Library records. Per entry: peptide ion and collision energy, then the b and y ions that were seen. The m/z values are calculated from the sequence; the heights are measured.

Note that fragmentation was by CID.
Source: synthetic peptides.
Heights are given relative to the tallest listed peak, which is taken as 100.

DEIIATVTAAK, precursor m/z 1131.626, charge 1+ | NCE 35
358.161	32	b3
390.235	59	y4
471.245	32	b4
489.303	39	y5
542.282	41	b5
590.351	59	y6
643.330	54	b6
661.388	66	y7
742.398	22	b7
774.472	61	y8
843.446	22	b8
887.556	73	y9
914.483	27	b9
985.520	61	b10
1016.599	100	y10

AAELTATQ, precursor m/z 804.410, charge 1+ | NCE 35
248.124	4	y2
272.124	1	b3
319.161	1	y3
385.208	5	b4
420.209	16	y4
486.256	27	b5
533.293	12	y5
557.293	77	b6
658.341	100	b7
662.336	11	y6

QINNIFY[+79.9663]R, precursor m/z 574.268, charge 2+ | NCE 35
339.654	1	y4^2
418.149	6	y2
453.697	7	y6^2
565.217	100	y3
678.301	4	y4
792.344	3	y5
906.387	5	y6

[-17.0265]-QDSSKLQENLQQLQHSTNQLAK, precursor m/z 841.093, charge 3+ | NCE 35
314.098	9	b3
331.234	2	y3
385.688	24	b7^2
401.130	2	b4
449.741	10	y8^2
459.293	2	y4
507.230	7	b9^2
513.770	4	y9^2
529.225	9	b5
563.772	23	b10^2
570.312	7	y10^2
573.336	7	y5
627.802	1	b11^2
634.341	6	y11^2
642.309	32	b6
674.383	22	y6
691.831	67	b12^2
698.371	8	y12^2
748.373	23	b13^2
754.913	13	y13^2
761.415	56	y7
770.368	22	b7
812.402	48	b14^2
876.455	36	y15^2
880.932	15	b15^2
898.474	52	y8
899.411	36	b8
924.448	10	b16^2
940.485	59	y16^2
974.972	3	b17^2
997.027	100	y17^2
1013.453	14	b9
1026.533	19	y9
1031.993	15	b18^2
1061.074	9	y18^2
1096.022	13	b19^2
1104.590	3	y19^2
1126.537	10	b10
1139.617	20	y10
1148.106	2	y20^2
1152.564	12	b20^2
1188.083	6	b21^2
1254.596	7	b11
1267.675	8	y11
1382.655	8	b12
1395.734	3	y12
1495.739	1	b13
1508.818	2	y13
1623.797	3	b14

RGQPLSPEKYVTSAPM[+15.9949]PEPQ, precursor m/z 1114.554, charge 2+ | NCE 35
470.225	16	y4
552.325	8	b5
639.357	20	b6
714.313	28	y6
785.350	8	y7
865.453	12	b8
879.946	8	b16^2
973.430	4	y9
993.548	100	b9
1041.520	8	b19^2
1156.611	8	b10
1255.679	20	b11
1356.727	8	b12
1443.759	8	b13
1514.796	76	b14
1589.752	8	y14
1758.884	16	b16

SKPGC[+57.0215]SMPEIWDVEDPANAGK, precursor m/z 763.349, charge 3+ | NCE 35
216.134	3	b2
275.171	5	y3
389.214	5	y4
401.190	3	y8^2
450.725	3	y9^2
460.251	3	y5
487.707	3	b9^2
508.238	5	y10^2
530.239	6	b5
544.249	8	b10^2
557.304	55	y6
601.278	26	y11^2
617.271	6	b6
637.289	20	b11^2
657.820	8	y12^2
672.331	65	y7
694.802	61	b12^2
722.341	5	y13^2
744.336	36	b13^2
748.312	20	b7
770.868	2	y14^2
801.374	100	y8
808.858	24	b14^2
836.388	3	y15^2
845.364	2	b8
866.371	48	b15^2
879.904	2	y16^2
900.442	45	y9
950.416	6	b17^2
974.407	9	b9
988.430	3	y18^2
1007.438	11	b18^2
1015.469	48	y10
1036.956	38	y19^2
1042.956	9	b19^2
1071.467	5	b20^2
1087.491	32	b10
1201.548	14	y11
1273.570	9	b11
1388.597	3	b12

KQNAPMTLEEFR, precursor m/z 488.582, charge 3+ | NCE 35
175.119	17	y1
221.624	4	b4^2
270.150	15	b5^2
290.640	6	y4^2
322.187	23	y2
335.671	4	b6^2
347.182	29	y5^2
371.204	6	b3
386.195	21	b7^2
397.706	33	y6^2
442.241	19	b4
442.737	60	b8^2
451.230	40	y3
463.226	8	y7^2
507.258	23	b9^2
511.752	13	y8^2
539.294	6	b5
547.271	4	y9^2
571.779	13	b10^2
580.273	100	y4
604.292	6	y10^2
645.313	12	b11^2
668.322	8	y11^2
670.334	17	b6
693.357	33	y5
771.382	17	b7
794.404	12	y6
884.466	4	b8

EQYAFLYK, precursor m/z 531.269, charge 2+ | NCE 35
258.108	3	b2
310.176	24	y2
402.718	41	y6^2
423.260	100	y3
492.209	1	b4
570.329	72	y4
641.366	28	y5
804.429	34	y6

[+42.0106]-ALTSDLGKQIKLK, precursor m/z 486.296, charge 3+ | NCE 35
227.139	6	b2
328.187	4	b3
388.292	1	y3
407.779	1	y7^2
464.321	8	y8^2
501.376	1	y4
521.835	6	y9^2
565.351	46	y10^2
599.346	1	b11^2
615.874	100	y11^2
629.434	2	y5
655.888	4	b12^2
672.417	46	y12^2

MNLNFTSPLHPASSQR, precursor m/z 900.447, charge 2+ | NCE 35
359.175	2	b3
390.210	2	y3
473.218	2	b4
477.242	4	y4
548.279	3	y5
590.807	1	y11^2
620.286	5	b5
626.811	3	b11^2
645.331	100	y6
664.341	3	y12^2
721.334	13	b6
777.905	12	y14^2
782.390	22	y7
808.366	5	b7
834.926	2	y15^2
992.527	52	y9
1018.503	2	b9
1079.559	31	y10
1155.562	51	b10
1180.607	23	y11
1252.614	1	b11
1323.651	5	b12
1327.675	9	y12
1410.683	2	b13
1441.718	3	y13
1625.774	3	b15

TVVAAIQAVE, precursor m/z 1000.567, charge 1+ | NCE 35
371.229	2	b4
442.266	6	b5
446.225	5	y4
555.350	11	b6
559.309	2	y5
630.346	1	y6
683.409	14	b7
701.383	3	y7
754.446	66	b8
800.451	3	y8
853.514	100	b9

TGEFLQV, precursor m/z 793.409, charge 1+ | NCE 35
246.145	3	y2
288.119	3	b3
359.229	7	y3
435.187	12	b4
506.297	6	y4
548.271	67	b5
635.340	2	y5
676.330	100	b6

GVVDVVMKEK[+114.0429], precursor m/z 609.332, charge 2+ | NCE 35
256.166	5	b3
261.156	22	y1
371.193	25	b4
390.198	10	y2
424.239	8	y6^2
470.261	53	b5
479.257	12	b9^2
481.752	4	y7^2
518.293	52	y3
531.287	42	y8^2
569.329	36	b6
580.821	18	y9^2
649.334	85	y4
700.370	28	b7
748.402	100	y5
828.465	6	b8
847.471	18	y6
957.507	34	b9
962.498	23	y7
1061.566	4	y8